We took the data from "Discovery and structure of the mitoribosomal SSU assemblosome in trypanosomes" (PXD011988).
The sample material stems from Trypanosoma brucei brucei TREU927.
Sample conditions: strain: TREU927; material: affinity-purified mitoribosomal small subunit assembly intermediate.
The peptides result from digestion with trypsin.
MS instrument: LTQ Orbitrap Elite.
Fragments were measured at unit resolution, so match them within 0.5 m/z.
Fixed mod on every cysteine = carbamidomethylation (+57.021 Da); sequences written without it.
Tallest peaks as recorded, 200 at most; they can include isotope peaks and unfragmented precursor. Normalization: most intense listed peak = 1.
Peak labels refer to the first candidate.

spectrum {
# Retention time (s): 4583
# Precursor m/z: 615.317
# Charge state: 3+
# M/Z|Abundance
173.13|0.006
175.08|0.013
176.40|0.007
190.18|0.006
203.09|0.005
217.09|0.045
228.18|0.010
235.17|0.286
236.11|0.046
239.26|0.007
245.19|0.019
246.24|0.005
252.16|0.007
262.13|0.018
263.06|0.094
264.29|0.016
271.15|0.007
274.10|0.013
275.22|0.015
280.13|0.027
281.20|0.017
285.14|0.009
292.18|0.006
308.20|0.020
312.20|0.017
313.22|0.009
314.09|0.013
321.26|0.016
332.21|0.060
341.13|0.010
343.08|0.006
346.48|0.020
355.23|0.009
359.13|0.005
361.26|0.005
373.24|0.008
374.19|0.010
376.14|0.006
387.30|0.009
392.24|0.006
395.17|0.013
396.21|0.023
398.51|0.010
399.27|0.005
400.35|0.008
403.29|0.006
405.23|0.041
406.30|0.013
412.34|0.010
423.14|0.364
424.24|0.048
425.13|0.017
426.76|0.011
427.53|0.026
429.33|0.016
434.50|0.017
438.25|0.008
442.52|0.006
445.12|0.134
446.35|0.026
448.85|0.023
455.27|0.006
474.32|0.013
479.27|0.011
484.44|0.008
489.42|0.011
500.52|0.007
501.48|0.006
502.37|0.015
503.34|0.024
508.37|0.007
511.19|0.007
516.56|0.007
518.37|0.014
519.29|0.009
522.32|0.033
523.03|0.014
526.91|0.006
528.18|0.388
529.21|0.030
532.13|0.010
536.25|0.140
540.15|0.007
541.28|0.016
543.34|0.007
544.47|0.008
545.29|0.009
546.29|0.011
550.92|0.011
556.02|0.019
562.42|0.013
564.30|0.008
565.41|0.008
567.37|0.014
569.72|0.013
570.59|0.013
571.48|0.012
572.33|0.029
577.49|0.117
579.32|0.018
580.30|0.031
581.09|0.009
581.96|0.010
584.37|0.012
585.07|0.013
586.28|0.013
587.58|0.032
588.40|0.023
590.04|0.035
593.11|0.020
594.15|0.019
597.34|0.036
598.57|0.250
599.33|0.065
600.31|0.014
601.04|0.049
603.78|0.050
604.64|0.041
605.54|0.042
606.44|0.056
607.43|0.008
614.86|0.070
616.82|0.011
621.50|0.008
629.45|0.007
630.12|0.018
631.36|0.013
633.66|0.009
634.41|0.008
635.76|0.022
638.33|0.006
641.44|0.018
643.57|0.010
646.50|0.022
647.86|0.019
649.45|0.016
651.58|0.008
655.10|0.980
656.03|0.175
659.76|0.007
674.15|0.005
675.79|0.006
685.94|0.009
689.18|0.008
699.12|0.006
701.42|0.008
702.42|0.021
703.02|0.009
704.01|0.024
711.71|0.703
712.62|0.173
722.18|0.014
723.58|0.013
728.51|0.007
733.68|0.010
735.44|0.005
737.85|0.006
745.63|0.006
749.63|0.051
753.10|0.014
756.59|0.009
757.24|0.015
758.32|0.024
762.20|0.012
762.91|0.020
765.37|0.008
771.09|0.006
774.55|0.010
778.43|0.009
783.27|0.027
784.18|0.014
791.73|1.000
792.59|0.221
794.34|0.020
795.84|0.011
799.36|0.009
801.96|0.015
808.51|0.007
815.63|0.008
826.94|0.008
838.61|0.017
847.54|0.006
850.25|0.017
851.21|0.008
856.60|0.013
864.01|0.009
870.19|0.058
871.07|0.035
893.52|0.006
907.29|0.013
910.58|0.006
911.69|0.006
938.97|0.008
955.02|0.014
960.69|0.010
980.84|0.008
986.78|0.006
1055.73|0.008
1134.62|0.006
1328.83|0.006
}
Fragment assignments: 235.17 is a2 | 263.06 is b2 | 405.23 is b3-H2O | 406.30 is b3-H2O M+1 | 423.14 is b3 | 424.24 is b3 M+1 | 528.18 is y13^3 | 536.25 is b4 | 598.57 is y10^2 | 655.10 is y11^2 | 702.42 is y12-H2O^2 | 711.71 is y12^2 | 791.73 is y13^2
Top candidate: DFCIINTLASFLHHR
Confidence: 0.90
Alternative assignments: nothing close
PTMs: only the fixed ones; Elemental formula: C83H126N24O22S; Calculated mass: 1842.9199 Da; Source protein: Protein kinase domain-containing protein (Tb10.6k15.1800, Q38AA0); Taxon: Trypanosoma brucei; Order taken from the database: D1-F2, N6-R15